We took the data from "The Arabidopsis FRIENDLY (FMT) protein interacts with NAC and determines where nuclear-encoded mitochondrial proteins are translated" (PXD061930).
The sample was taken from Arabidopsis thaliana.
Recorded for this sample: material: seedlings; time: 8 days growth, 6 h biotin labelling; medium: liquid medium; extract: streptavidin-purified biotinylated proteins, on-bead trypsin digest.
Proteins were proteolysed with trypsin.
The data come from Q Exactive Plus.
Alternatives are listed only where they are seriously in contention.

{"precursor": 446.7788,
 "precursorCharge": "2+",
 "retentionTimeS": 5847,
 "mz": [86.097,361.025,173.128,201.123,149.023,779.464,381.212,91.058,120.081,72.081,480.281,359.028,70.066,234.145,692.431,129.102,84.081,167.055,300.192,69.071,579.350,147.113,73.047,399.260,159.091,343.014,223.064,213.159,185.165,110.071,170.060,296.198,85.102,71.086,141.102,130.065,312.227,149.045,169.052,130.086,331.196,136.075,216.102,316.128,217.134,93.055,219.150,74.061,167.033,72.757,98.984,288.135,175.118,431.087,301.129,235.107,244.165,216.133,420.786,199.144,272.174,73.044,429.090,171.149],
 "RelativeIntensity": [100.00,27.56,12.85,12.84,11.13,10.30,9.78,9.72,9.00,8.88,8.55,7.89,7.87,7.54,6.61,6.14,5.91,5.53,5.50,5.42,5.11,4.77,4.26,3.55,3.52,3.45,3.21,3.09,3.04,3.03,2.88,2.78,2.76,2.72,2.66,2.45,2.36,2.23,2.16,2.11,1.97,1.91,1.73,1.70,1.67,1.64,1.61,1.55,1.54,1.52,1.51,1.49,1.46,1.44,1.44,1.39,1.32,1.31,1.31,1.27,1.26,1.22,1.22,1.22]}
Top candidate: ISLVVFSK, 0.99
Monoisotopic mass: 891.5430 Da
Bond coverage: 7 of 7
Neutral mass: 891.543 Da
Stretches of unproven order: none
Peaks accounted for: imm(V) = 72.081; imm(K-17) = 84.081; imm(L/I) = 86.097; imm(F) = 120.081; y1-18 = 129.102; y1-17 = 130.086; y1 = 147.113; int(VV-28) = 171.149; a2 = 173.128; int(LV-28) = 185.165; int(VV) = 199.144; b2 = 201.123; int(LV) = 213.159; y2-18 = 216.133; y2 = 234.145; int(FS) = 235.107; b3-18 = 296.198; int(SLV) = 300.192; int(LVV) = 312.227; y3 = 381.212; int(SLVV) = 399.260; y4 = 480.281; y5 = 579.350; y6 = 692.431; y7 = 779.464